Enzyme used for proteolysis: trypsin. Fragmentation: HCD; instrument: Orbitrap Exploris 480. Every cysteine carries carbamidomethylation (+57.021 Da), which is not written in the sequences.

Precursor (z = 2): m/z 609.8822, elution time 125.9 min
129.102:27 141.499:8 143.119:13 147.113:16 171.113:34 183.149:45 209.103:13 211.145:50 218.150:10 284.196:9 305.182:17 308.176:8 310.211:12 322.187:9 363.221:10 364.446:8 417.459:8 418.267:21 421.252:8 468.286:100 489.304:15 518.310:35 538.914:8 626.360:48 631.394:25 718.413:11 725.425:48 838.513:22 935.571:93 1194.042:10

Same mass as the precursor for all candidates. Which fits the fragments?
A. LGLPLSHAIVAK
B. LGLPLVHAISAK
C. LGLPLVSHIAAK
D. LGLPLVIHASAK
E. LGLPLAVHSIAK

B (LGLPLVHAISAK). Matched b and y fragment ions: 10 for A, 13 for B, 10 for C, 11 for D and 10 for E.

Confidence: very high
Interpreted peaks:
468.29,y9++
935.57,y9
211.15,int. LP
725.43,y7
626.36,y6
183.15,int. LP-CO
518.31,int. PLVHA
171.11,b2
129.10,y1-H2O
631.39,int. PLVHAI
838.51,y8
418.27,y4
305.18,y3
147.11,y1
489.30,y5
143.12,a2
209.10,int. HA
310.21,int. PLV
363.22,y7++
218.15,y2
284.20,b3
322.19,int. HAI